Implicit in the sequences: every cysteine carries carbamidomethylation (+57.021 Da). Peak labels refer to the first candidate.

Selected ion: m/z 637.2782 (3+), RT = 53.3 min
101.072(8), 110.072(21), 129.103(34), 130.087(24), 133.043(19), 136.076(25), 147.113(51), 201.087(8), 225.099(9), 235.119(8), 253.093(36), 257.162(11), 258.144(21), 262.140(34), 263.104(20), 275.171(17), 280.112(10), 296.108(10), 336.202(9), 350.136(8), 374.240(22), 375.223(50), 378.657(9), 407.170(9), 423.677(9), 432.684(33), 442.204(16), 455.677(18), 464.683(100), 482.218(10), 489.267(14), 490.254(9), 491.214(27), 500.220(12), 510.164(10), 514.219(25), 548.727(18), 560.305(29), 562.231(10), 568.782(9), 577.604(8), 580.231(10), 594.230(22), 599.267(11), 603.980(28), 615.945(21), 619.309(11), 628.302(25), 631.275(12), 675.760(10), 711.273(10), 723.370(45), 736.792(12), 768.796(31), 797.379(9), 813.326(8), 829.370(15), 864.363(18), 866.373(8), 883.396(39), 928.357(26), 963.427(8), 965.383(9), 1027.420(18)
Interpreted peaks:
147.113,y1
275.171,y2
374.240,y3
489.267,y4
560.305,y5
723.370,y6
883.396,y7
442.204,y7^2+
829.370,y14^2+
253.093,b2
378.657,b6^2+
813.326,b7
407.170,b7^2+
928.357,b8
464.683,b8^2+
1027.420,b9
514.219,b9^2+
594.230,b10^2+
675.760,b11^2+
711.273,b12^2+
768.796,b13^2+
129.103,y1-18
130.087,y1-17
257.162,y2-18
258.144,y2-17
866.373,y7-17
864.363,b8-64
455.677,b8-18^2+
963.427,b9-64
225.099,a2
615.945,precursor-64^3+
631.275,precursor-18^3+
201.087,internal EA
350.136,internal YAD
510.164,internal CYAD
101.072,Q immonium
110.072,H immonium
133.043,C(cam) immonium
136.076,Y immonium
Call: DHM[Oxidation]REAGDVCYADVQK (0.99)
Elemental formula: C77H120N24O29S2; Calculated mass: 1908.8094 Da; Precursor error: +1.7 ppm; Intensity explained: 68%; Protein: Serine/arginine-rich splicing factor 9 (SRSF9, Q13242); Location: 129-144; Residues the ladder does not order: D1-H2, M3-A6

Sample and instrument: In terms of species, the sample is from Homo sapiens. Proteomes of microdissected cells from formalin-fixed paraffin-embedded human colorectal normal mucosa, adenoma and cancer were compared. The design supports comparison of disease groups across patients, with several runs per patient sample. Experimental condition: material: colorectal tissue, microdissected cells (FFPE); clinical group: adenoma. The proteins had been digested by trypsin. Spectra were acquired by HCD fragmentation.